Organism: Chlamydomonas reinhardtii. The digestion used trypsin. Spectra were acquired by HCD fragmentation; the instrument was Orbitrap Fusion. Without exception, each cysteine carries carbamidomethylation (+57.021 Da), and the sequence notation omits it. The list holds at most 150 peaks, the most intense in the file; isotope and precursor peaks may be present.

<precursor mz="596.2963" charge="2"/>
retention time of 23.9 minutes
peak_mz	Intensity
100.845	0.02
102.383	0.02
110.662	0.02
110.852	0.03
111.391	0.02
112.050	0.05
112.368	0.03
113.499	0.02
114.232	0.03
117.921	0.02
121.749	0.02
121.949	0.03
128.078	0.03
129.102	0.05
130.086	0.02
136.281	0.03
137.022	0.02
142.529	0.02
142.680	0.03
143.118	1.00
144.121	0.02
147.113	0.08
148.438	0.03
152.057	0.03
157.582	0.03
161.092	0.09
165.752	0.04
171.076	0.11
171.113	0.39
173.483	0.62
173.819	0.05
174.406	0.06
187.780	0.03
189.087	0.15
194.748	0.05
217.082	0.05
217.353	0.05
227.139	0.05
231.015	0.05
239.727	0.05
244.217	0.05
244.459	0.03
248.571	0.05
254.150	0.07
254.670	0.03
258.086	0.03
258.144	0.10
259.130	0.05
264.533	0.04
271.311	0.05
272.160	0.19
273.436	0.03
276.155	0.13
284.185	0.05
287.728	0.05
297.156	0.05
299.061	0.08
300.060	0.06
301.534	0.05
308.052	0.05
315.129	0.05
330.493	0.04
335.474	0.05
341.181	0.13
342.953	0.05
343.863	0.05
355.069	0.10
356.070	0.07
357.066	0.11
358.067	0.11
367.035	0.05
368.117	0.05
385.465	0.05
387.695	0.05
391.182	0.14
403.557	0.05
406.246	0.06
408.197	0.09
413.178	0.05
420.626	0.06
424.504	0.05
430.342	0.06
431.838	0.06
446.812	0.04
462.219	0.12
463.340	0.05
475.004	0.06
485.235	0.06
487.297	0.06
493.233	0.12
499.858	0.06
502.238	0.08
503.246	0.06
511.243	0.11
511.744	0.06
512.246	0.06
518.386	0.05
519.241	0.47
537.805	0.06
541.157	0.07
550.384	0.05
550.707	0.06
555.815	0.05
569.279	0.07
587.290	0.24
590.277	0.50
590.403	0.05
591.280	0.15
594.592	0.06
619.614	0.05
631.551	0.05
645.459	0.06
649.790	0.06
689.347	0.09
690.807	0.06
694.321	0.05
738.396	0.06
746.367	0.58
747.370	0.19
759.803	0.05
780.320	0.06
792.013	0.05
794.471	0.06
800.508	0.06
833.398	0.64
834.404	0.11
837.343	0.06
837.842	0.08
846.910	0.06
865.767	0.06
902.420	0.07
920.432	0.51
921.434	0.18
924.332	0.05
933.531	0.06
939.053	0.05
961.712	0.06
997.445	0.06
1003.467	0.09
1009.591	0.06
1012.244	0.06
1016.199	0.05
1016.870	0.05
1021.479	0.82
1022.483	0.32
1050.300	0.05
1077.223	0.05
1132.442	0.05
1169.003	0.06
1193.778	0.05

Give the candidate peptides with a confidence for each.
AVTSSGVAGADEK
Confidence: very high

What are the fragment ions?
147.113  y(1)
276.155  y(2)
391.182  y(3)
462.219  y(4)
519.241  y(5)
590.277  y(6)
689.347  y(7)
746.367  y(8)
833.398  y(9)
920.432  y(10)
1021.479  y(11)
511.243  y(11)^2
171.113  b(2)
272.160  b(3)
129.102  y(1)-H2O
130.086  y(1)-NH3
258.144  y(2)-H2O
259.130  y(2)-NH3
408.197  y(9)-H2O^2
902.420  y(10)-H2O
1003.467  y(11)-H2O
502.238  y(11)-H2O^2
254.150  b(3)-H2O
341.181  b(4)-H2O
485.235  b(6)-H2O
143.118  a(2)
587.290  p-H2O^2
161.092  int. TS-CO
171.076  int. TS-H2O
189.087  int. TS
315.129  int. AGAD
144.121  a(2) iso1
511.744  y(11)^2 iso1
512.246  y(11)^2 iso2
591.280  y(6) iso1
747.370  y(8) iso1
834.404  y(9) iso1
921.434  y(10) iso1
1022.483  y(11) iso1

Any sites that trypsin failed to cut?
None.

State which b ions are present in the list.
b2 and b3.

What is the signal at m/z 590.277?
Identity of m/z 590.277: y(6) - the last 6 residues (AGADEK), charge 1+.

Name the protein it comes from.
Glycerol-3-phosphate acyltransferase, chloroplastic (CHLRE_02g143000v5, A0A2K3E3Z9), residues 89 to 101.